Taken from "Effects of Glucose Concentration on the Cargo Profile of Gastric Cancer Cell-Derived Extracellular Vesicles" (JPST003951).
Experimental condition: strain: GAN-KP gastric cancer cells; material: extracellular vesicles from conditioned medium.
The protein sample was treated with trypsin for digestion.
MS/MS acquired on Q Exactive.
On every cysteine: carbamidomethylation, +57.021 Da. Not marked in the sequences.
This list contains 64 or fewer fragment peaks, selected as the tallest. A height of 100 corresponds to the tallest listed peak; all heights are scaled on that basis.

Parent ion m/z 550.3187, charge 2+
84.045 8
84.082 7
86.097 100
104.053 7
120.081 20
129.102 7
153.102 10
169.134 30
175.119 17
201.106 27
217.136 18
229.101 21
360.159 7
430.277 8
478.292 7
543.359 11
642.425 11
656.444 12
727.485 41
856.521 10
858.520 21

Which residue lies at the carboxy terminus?
Arginine, i.e. R.

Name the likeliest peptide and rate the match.
#1 GSPMALLLAAR (high)

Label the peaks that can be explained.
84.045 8 n/a
84.082 7 n/a
86.097 100 L/I immonium
104.053 7 M immonium
120.081 20 n/a
129.102 7 n/a
153.102 10 n/a
169.134 30 n/a
175.119 17 y1
201.106 27 internal-PM-CO
217.136 18 n/a
229.101 21 internal-PM
360.159 7 n/a
430.277 8 y4
478.292 7 y9++
543.359 11 y5
642.425 11 n/a
656.444 12 y6
727.485 41 y7
856.521 10 n/a
858.520 21 y8

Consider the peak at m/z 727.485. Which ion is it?
At m/z 727.485 the ion is y7, which denotes the last 7 residues (ALLLAAR), charge 1+.